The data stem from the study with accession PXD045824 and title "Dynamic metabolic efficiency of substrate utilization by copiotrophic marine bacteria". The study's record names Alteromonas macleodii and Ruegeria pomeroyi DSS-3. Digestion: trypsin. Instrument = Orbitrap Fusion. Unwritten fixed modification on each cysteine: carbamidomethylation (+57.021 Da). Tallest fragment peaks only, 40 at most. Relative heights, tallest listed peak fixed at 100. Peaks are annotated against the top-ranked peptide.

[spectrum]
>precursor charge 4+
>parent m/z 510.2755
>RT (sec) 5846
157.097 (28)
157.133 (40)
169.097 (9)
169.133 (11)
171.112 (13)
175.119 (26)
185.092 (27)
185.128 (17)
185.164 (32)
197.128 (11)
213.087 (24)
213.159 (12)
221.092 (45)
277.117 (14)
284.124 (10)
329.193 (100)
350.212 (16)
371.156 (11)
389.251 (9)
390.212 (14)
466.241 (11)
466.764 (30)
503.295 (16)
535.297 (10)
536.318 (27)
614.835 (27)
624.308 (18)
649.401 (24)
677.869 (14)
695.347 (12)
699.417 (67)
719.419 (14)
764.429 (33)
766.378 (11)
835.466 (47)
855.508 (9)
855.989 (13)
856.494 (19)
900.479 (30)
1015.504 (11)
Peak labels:
175.119 y1
466.241 y3
624.308 y5
695.347 y6
766.378 y7
535.297 b5
719.419 b7
Peptide candidates:
1) LNHVAIAVPDLEAASAQYR - 90%
Mods: none; Chemical formula: C90H144N26O28; Monoisotopic mass: 2037.0643 Da; Precursor mass error: +4.2 ppm; Backbone bonds with an ion: 7 of 18; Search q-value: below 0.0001; Protein's organism: Ruegeria pomeroyi
Another precursor seems to contribute: SPADLFTLR/2 at m/z 510.28, with b2 185.092, b4 371.156, y3 389.251, y4 536.318, y5 649.401, y6 764.429, y7 835.466